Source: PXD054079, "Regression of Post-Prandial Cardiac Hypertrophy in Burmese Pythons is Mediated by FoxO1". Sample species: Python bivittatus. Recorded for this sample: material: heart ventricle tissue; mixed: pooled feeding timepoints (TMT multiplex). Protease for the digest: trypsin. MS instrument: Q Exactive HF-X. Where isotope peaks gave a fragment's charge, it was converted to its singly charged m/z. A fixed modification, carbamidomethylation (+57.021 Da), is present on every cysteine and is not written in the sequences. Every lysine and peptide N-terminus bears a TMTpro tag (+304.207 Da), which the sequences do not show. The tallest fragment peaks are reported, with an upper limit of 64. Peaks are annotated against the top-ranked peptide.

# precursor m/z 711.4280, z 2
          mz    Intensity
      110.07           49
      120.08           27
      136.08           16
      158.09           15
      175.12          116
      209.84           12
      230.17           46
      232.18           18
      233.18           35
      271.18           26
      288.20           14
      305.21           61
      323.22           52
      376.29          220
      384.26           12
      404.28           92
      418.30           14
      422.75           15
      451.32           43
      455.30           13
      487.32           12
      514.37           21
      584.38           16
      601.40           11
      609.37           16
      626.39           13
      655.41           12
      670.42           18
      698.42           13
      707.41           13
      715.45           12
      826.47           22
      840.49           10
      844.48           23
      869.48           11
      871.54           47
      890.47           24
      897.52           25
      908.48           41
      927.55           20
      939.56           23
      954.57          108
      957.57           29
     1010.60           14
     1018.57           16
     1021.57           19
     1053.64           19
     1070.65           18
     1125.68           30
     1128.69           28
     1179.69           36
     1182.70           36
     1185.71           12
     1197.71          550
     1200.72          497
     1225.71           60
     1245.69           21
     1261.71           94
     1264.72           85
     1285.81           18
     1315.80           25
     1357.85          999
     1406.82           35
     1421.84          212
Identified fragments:
175.12	y1
288.20	y2
514.37	y4
601.40	y5
715.45	y6
871.54	y8
1018.57	y9
404.28	b1
707.41	b4
908.48	b6
1021.57	b7
158.09	y1-NH3
271.18	y2-NH3
384.26	y3-NH3
584.38	y5-NH3
698.42	y6-NH3
954.57	y9-CH4SO
487.32	b2-CH4SO
844.48	b6-CH4SO
890.47	b6-H2O
957.57	b7-CH4SO
1070.65	b8-CH4SO
376.29	a1
1421.84	precursor
305.21	intact tag
Leading candidate: VM(ox)GVNSLILR
Posterior probability: 99%
Theoretical neutral mass: 1420.8397 Da | Matched intensity: 28% | Bonds covered: 8 of 9 | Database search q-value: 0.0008 | Taxon: Python bivittatus | Order not shown by the fragments: G3-V4